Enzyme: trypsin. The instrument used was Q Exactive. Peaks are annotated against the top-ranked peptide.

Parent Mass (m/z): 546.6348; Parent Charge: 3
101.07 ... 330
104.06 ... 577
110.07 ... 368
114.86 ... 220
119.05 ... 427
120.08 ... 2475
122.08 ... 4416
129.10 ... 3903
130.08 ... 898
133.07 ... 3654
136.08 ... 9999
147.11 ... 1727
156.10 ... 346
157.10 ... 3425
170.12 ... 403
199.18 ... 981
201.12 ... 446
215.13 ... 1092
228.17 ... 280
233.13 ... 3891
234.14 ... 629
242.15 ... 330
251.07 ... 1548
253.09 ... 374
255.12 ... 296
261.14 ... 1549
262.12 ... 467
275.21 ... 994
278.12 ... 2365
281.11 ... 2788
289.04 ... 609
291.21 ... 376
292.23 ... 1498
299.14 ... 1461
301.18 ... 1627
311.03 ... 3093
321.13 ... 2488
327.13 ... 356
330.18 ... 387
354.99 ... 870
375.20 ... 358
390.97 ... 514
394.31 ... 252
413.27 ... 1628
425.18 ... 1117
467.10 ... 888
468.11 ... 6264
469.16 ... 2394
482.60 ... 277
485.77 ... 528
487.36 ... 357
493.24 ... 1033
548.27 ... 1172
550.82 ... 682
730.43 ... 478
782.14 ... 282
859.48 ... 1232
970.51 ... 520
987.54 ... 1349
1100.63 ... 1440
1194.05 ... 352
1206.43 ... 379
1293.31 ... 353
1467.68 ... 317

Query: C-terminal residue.
Lysine, symbol K.

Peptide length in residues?
13 residues.

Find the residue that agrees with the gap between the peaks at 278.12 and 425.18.
For a gap of 147.06, the match is phenylalanine (F), with residue mass 147.07.

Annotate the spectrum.
  275.21 y2
  487.36 y4
  859.48 y7
  987.54 y8
  1100.63 y9
  550.82 y9^2
  278.12 b2
  425.18 b3
  970.51 y8-NH3
  485.77 y8-NH3^2
  375.20 internal NFI
  101.07 immonium Q
  120.08 immonium F
  136.08 immonium Y

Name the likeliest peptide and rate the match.
YNFIIQENEIVKK (very strong)

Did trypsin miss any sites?
Uncut after K12; total 1.

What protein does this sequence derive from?
Uncharacterized protein (GSPATT00010783001, A0CUZ8), residues 716 to 728.

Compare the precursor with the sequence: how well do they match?
With a calculated m/z of 546.6348, the error comes to +0.1 ppm.